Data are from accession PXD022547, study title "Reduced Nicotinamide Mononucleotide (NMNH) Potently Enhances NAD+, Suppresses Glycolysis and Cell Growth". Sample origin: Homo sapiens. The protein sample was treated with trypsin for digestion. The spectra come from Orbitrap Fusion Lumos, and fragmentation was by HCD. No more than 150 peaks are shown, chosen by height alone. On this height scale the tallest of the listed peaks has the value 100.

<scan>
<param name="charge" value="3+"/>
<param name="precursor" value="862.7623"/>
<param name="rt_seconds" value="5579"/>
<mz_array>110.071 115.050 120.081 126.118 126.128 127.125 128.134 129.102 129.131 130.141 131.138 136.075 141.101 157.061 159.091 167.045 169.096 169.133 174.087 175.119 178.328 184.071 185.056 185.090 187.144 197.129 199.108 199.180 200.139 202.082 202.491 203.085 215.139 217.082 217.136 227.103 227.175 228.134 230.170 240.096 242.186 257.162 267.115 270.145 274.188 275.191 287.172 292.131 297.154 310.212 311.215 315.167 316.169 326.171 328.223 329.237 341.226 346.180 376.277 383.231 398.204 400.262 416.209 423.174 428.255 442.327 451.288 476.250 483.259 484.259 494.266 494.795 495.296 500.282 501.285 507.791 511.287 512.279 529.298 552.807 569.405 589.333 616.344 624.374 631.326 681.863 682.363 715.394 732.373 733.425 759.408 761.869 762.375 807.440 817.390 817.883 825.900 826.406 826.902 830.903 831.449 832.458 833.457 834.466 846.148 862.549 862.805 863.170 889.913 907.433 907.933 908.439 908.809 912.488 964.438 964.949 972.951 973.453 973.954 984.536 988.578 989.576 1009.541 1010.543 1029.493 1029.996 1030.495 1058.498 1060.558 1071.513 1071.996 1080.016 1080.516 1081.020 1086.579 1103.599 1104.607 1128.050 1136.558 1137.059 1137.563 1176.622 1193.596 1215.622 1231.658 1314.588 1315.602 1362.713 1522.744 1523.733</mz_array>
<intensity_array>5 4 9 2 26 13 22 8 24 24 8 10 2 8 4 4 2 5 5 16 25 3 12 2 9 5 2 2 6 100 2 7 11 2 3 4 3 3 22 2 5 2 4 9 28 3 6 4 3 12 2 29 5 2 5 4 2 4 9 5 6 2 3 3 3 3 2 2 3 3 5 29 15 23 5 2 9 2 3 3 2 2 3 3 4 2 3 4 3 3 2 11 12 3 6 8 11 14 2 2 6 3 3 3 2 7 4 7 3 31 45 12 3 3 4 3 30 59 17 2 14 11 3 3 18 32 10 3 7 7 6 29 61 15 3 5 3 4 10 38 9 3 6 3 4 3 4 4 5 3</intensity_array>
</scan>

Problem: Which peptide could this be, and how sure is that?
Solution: SNILTLMYQC[Carbamidomethyl]MQDK[TMT6plex]MPEVR
Match confidence: high, 99%

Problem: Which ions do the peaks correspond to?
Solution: [(202.082, "b2"), (1080.516, "y15^2 isotope"), (973.453, "y13^2 isotope"), (907.933, "y12^2 isotope"), (1029.996, "y14^2 isotope"), (907.433, "y12^2"), (972.951, "y13^2"), (315.167, "b3"), (1080.016, "y15^2"), (494.795, "y6^2"), (274.188, "y2"), (126.128, "reporter ion"), (129.131, "reporter ion"), (130.141, "reporter ion"), (500.282, "y4"), (230.170, "cleaved tag"), (128.134, "reporter ion"), (1029.493, "y14^2"), (973.954, "y13^2 2nd isotope"), (175.119, "y1"), (1081.020, "y15^2 2nd isotope"), (495.296, "y6^2 isotope"), (988.578, "y6"), (826.406, "y11^2 isotope"), (127.125, "reporter ion"), (908.439, "y12^2 2nd isotope"), (185.056, "b2-NH3"), (310.212, "ILT-H2O internal"), (762.375, "y10^2 isotope"), (825.900, "y11^2"), (989.576, "y6 isotope"), (761.869, "y10^2"), (215.139, "LT internal"), (1030.495, "y14^2 2nd isotope"), (136.075, "Y immonium"), (1136.558, "y16^2"), (511.287, "b5-H2O"), (187.144, "LT-CO internal"), (131.138, "reporter ion"), (203.085, "b2 isotope"), (1071.513, "y15-NH3^2"), (817.390, "y11-NH3^2"), (200.139, "NI-CO internal"), (287.172, "a3"), (1522.744, "y10"), (316.169, "b3 isotope"), (174.087, "a2"), (501.285, "y4 isotope"), (1103.599, "y7"), (328.223, "ILT internal"), (197.129, "LT-H2O internal"), (346.180, "TLM internal"), (631.326, "y5"), (1362.713, "y9"), (1128.050, "y16-NH3^2"), (227.103, "PE internal"), (1231.658, "y8"), (292.131, "YQ internal"), (964.438, "y13-NH3^2"), (228.134, "NI internal"), (184.071, "b2-H2O"), (1104.607, "y7 isotope"), (428.255, "b4"), (227.175, "IL internal"), (682.363, "y9^2 isotope"), (529.298, "b5"), (275.191, "y2 isotope"), (616.344, "y8^2"), (297.154, "b3-H2O"), (1086.579, "y7-NH3"), (624.374, "b6-H2O"), (483.259, "y4-NH3"), (681.863, "y9^2"), (199.108, "PE-CO internal"), (199.180, "IL-CO internal"), (512.279, "b5-NH3"), (326.171, "PEV internal"), (126.118, "reporter ion"), (826.902, "y11^2 2nd isotope"), (257.162, "y2-NH3"), (311.215, "ILT-H2O internal isotope")]

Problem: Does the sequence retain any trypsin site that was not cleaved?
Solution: 1; cleavage was missed after K14.